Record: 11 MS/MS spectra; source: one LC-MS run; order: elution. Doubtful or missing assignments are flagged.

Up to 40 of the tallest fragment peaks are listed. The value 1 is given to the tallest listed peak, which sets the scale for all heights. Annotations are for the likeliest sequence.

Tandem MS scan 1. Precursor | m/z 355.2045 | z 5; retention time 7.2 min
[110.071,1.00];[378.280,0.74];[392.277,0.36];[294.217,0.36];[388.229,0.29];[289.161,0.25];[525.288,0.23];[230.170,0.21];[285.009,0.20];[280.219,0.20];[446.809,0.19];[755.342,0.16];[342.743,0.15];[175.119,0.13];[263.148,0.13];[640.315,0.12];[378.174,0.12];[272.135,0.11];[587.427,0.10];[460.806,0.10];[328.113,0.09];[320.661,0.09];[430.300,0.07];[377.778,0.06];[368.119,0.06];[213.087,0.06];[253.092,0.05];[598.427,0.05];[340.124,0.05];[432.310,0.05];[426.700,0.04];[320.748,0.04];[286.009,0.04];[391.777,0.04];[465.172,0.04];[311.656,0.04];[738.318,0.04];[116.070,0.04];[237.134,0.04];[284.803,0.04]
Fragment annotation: 175.119 y1, 289.161 y2, 388.229 y3, 525.288 y4, 263.148 y4++, 640.315 y5, 320.661 y5++, 755.342 y6, 378.174 y6++, 426.700 y7++, 284.803 y7+++, 587.427 b1, 294.217 b1++, 342.743 b2++, 392.277 b3++, 460.806 b4++, 272.135 y2-NH3, 311.656 y5-H2O++, 738.318 y6-NH3, 213.087 internal PN(deam), 237.134 internal VH, 253.092 internal DH, 328.113 internal PN(deam)D, 368.119 internal N(deam)DH, 465.172 internal HPN(deam)D, 110.071 imm. H, 230.170 whole tag
Top candidate: (tmt)-K(tmt)PVHPN(deam)DHVNR
Assignment confidence: firm
Cleavages seen: 10 of 10
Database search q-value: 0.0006

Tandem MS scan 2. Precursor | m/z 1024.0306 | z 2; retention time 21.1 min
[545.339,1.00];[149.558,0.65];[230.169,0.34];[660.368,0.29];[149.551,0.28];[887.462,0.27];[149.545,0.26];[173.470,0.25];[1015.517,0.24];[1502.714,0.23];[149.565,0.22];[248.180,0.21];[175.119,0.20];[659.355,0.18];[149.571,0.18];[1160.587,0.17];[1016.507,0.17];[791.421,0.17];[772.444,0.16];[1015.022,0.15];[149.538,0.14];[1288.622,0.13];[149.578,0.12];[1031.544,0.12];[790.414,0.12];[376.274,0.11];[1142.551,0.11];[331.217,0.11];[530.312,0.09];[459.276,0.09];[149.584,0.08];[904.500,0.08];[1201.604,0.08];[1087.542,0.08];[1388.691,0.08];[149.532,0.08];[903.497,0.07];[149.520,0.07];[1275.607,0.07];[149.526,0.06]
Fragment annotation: 175.119 y1, 545.339 y5, 660.368 y6, 1031.544 y10, 1160.587 y11, 1275.607 y12, 1388.691 y13, 331.217 b1, 459.276 b2, 530.312 b3, 659.355 b4, 772.444 b5, 887.462 b6, 1016.507 b7, 1087.542 b8, 1288.622 b10, 1502.714 b12, 1015.022 prec-H2O++, 1015.517 prec-NH3++, 230.169 whole tag
Top candidate: (tmt)-TQAEIDEANSVN(deam)VASLR
Assignment confidence: firm
Cleavages seen: 12 of 16
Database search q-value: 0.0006

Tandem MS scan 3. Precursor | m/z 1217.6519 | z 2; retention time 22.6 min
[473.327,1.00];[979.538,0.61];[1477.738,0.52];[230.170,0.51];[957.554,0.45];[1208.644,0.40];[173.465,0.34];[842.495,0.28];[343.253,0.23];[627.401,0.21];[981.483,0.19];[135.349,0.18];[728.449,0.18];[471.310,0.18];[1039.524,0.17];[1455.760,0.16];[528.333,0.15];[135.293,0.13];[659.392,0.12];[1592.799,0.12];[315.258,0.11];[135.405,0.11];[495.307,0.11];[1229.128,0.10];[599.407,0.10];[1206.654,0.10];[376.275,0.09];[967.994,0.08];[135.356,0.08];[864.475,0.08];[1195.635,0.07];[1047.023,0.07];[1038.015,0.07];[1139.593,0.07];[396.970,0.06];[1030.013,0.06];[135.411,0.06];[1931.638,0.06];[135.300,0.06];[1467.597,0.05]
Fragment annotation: 376.275 y1, 473.327 y2, 659.392 y4, 957.554 y8, 1592.799 y15, 343.253 b1, 471.310 b2, 528.333 b3, 627.401 b4, 728.449 b5, 842.495 b6, 1477.738 b13, 1038.015 y20-NH3++, 315.258 a1, 599.407 a4, 1208.644 prec-H2O++, 230.170 whole tag
Top candidate: (tmt)-LQGVTNPSGGLSDGAGLGEPK(tmt) + a sodium ion in place of a proton (+21.982 Da) (site open)
Assignment confidence: good

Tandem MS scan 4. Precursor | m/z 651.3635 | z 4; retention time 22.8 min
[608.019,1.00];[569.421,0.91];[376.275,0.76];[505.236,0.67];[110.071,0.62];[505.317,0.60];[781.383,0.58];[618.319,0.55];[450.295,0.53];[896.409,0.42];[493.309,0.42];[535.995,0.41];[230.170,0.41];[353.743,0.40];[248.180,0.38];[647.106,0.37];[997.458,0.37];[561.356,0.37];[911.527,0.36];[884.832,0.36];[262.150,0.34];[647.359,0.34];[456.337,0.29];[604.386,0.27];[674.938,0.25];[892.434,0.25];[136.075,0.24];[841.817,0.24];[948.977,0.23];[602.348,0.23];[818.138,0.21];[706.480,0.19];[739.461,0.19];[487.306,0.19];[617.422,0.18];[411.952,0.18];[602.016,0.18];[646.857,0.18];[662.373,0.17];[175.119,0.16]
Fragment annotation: 175.119 y1, 262.150 y2, 505.236 y4, 618.319 y5, 781.383 y6, 896.409 y7, 997.458 y8, 892.434 y12++, 948.977 y13++, 456.337 b2, 569.421 b3, 706.480 b4, 353.743 b4++, 674.938 b7++, 450.295 b7+++, 739.461 b8++, 493.309 b8+++, 535.995 b9+++, 911.527 b11++, 608.019 b11+++, 662.373 b12+++, 646.857 prec-H2O++++, 647.106 prec-NH3++++, 110.071 imm. H, 136.075 imm. Y, 230.170 whole tag, 647.359 prec-NH3++++ 13C
Top candidate: (tmt)-IILHLK(tmt)D(cam)EQTDYLNESR
Assignment confidence: fair

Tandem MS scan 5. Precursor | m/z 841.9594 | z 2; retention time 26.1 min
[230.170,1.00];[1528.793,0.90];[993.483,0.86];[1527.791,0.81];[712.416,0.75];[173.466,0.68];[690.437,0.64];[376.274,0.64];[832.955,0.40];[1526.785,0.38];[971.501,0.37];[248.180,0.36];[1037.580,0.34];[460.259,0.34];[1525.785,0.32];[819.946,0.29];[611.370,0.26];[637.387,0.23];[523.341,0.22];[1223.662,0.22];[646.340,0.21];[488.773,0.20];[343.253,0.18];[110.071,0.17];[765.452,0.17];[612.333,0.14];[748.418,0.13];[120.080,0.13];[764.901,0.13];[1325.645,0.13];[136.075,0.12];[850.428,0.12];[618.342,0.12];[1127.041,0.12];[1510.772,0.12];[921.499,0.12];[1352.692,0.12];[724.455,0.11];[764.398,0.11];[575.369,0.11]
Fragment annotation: 376.274 y1, 690.437 y5, 1037.580 y8, 1223.662 y9, 612.333 y9++, 1352.692 y10, 460.259 b2, 646.340 b3, 993.483 b6, 618.342 a3, 832.955 prec-H2O++, 230.170 whole tag
Top candidate: (tmt)-TEWPLDGGSIK(tmt) with a sodium ion in place of a proton (+21.982 Da) (unlocalised)
Assignment confidence: good

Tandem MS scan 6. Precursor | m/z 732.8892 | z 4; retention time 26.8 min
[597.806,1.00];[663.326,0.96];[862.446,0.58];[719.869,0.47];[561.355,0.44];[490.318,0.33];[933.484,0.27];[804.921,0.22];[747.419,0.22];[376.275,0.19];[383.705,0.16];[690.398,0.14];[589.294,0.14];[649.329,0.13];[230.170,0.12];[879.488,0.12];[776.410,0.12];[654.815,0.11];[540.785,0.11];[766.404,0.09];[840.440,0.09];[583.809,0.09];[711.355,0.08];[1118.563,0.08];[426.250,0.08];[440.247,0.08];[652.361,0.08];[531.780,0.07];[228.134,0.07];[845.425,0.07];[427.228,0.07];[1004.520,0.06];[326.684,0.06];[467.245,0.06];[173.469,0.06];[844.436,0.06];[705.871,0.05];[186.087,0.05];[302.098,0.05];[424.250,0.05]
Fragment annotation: 376.275 y1, 490.318 y2, 561.355 y3, 690.398 y4, 747.419 y5, 862.446 y6, 933.484 y7, 467.245 y7++, 1004.520 y8, 1118.563 y9, 424.250 b2, 652.361 b4, 326.684 b4++, 766.404 b5, 383.705 b5++, 879.488 b6, 440.247 b6++, 540.785 b8++, 597.806 b9++, 844.436 y6-H2O, 845.425 y6-NH3, 531.780 b8-H2O++, 589.294 b9-NH3++, 186.087 internal NA, 228.134 internal NI, 302.098 internal N(deam)GE, 230.170 whole tag
Top candidate: (tmt)-GHLDNISNNM(ox)LIGAINAAN(deam)GEANK(tmt) isolated at M+2
Assignment confidence: good
Cleavages seen: 15 of 23

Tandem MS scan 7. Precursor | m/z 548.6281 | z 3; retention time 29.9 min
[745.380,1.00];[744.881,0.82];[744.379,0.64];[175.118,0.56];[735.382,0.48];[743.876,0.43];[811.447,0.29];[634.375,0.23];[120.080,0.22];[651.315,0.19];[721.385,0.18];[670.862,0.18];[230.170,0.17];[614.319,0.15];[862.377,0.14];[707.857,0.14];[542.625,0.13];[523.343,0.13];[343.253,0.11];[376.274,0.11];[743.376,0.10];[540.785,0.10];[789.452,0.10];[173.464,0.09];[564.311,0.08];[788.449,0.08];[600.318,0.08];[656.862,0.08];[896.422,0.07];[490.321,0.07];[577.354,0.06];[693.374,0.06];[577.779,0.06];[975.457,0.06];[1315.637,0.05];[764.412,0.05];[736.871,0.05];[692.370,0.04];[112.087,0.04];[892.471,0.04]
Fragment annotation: no assignments
Top candidate: no reliable match

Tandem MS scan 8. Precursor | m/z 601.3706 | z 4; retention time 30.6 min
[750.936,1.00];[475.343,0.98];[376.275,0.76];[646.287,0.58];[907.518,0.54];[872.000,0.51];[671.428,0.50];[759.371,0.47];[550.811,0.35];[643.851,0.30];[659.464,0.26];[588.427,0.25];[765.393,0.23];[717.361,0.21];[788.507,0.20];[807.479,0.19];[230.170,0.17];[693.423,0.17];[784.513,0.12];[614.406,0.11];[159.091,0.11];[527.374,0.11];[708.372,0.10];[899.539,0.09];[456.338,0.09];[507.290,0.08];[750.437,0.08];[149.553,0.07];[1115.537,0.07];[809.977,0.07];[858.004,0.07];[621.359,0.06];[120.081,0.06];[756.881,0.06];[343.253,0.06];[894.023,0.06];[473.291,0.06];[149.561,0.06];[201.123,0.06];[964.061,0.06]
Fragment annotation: 376.275 y1, 475.343 y2, 588.427 y3, 659.464 y4, 788.507 y5, 343.253 b1, 456.338 b2, 527.374 b3, 614.406 b4, 671.428 b5, 784.513 b6, 899.539 b7, 693.423 b9++, 750.936 b10++, 807.479 b11++, 872.000 b12++, 907.518 b13++, 964.061 b14++, 473.291 internal K(tmt)D, 717.361 internal DEK(tmt)D, 230.170 whole tag
Top candidate: (tmt)-LIASGLDEK(tmt)DIEAIVK(tmt) isolated at M+1
Assignment confidence: firm
Cleavages seen: 14 of 15
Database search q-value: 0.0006

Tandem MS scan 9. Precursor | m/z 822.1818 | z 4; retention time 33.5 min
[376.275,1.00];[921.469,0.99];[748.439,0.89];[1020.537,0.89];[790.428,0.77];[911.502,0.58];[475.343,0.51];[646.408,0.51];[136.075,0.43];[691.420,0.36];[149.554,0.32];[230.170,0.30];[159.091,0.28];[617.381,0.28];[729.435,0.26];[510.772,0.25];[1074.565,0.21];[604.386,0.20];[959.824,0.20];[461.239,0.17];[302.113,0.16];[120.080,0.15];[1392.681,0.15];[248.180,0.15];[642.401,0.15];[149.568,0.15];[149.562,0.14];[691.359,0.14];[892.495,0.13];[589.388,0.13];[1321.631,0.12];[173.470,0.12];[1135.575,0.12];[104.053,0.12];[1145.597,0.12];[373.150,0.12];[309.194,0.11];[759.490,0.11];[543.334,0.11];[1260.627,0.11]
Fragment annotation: 376.275 y1, 475.343 y2, 589.388 y3, 646.408 y4, 759.490 y5, 543.334 b3, 642.401 b4, 729.435 b5, 892.495 b6, 1135.575 b9, 120.080 imm. F, 136.075 imm. Y, 230.170 whole tag
Top candidate: (tmt)-VVDVSYGGENGFNQAIELSSETLGNVK(tmt) isolated at M+1
Assignment confidence: fair
Competing matches: (tmt)-VVDVSYGGEN(deam)GFNQAIELSSETLGNVK(tmt), speculative
Either deamidation, or the instrument picked a heavier isotope.

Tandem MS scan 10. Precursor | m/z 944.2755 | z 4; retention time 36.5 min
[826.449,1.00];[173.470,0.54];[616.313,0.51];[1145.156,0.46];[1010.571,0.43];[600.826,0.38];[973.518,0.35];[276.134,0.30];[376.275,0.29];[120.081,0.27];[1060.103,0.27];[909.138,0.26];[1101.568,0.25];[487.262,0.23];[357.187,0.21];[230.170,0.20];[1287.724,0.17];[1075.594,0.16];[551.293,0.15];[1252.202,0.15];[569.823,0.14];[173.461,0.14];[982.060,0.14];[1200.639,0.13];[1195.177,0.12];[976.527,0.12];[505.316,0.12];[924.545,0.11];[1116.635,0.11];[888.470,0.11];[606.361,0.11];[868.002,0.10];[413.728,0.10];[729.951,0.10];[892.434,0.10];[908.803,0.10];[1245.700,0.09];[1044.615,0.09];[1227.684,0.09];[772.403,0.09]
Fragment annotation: 376.275 y1, 505.316 y2, 606.361 y3, 1044.615 y7, 868.002 y10++, 924.545 y11++, 982.060 y12++, 1010.571 y13++, 1060.103 y14++, 1145.156 y16++, 1252.202 y18++, 1287.724 y19++, 616.313 b4, 826.449 b6, 973.518 b7, 1101.568 b8, 1200.639 b9, 276.134 internal FQ, 120.081 imm. F, 230.170 whole tag
Top candidate: (tmt)-DAEAPIFQVADVGLVGDLFE(cam)K(tmt)VPELTEK(tmt)
Assignment confidence: tentative
Competing matches: (tmt)-DAEAPIFQVADVGLVGDLFEK(tmt)VPE(cam)LTEK(tmt), speculative
The peaks do not settle the modification site.

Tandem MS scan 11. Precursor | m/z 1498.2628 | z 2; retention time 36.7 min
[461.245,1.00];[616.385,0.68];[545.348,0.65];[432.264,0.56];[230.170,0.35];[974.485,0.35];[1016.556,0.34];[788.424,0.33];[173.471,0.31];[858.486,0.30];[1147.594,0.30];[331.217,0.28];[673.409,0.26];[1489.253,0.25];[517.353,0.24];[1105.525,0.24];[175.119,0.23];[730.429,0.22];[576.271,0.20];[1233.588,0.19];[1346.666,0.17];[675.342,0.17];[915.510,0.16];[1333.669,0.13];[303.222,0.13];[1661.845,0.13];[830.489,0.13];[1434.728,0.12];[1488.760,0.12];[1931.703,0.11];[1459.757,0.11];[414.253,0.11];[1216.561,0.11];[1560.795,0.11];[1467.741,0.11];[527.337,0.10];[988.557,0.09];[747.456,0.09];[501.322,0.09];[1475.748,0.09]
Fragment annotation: 175.119 y1, 461.245 y4, 576.271 y5, 675.342 y6, 788.424 y7, 974.485 y9, 1105.525 y10, 1233.588 y11, 1346.666 y12, 1459.757 y13, 1560.795 y14, 1661.845 y15, 331.217 b1, 432.264 b2, 545.348 b3, 616.385 b4, 673.409 b5, 730.429 b6, 858.486 b7, 915.510 b8, 1016.556 b9, 1147.594 b10, 1333.669 b11, 1434.728 b12, 1216.561 y11-NH3, 414.253 b2-H2O, 527.337 b3-H2O, 303.222 a1, 517.353 a3, 830.489 a7, 988.557 a9, 1488.760 prec-H2O++, 1489.253 prec-NH3++, 230.170 whole tag
Top candidate: (tmt)-TTIAGGQGTMWTTLLQMGELVDTANR isolated at M+1
Assignment confidence: firm
Cleavages seen: 22 of 25
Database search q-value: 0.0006

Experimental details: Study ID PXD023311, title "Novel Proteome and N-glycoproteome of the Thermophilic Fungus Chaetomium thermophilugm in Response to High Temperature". Sample species: Thermochaetoides thermophila. Sample conditions: strain: CGMCC 3.17990; material: mycelium; medium: CCM medium; time: 3 days growth; temperature: 30, 50 and 55 °C mixed in one TMT set; fraction: 2. Proteolytic enzyme: trypsin. Setup: Q Exactive Plus, HCD.